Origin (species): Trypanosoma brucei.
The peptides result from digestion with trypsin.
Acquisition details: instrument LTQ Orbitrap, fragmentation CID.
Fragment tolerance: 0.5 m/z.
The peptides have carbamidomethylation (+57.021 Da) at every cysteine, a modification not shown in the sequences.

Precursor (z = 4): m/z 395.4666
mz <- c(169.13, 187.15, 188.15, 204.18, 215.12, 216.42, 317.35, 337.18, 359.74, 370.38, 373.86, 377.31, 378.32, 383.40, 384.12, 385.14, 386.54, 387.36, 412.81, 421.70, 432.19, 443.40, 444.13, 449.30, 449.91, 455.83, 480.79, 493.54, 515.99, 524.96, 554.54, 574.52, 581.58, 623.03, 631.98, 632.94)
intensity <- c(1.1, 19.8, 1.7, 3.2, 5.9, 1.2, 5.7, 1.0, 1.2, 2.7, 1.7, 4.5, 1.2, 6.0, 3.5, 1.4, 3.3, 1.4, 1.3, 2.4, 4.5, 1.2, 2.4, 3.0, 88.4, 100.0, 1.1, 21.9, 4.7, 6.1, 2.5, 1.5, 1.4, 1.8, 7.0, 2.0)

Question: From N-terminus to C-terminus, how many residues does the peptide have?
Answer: Residue count: 14.

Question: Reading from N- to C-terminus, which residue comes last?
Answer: Lysine (K).

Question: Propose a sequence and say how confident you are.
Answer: TIEKFEKEAADIGK (very high)

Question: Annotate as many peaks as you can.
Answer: 187.15 is a2 or y2-NH3, 204.18 is y2, 215.12 is b2, 317.35 is y3, 432.19 is y4, 449.91 is y12-H2O(3+), 455.83 is y12(3+), 493.54 is y13(3+), 554.54 is y10(2+), 631.98 is b11(2+)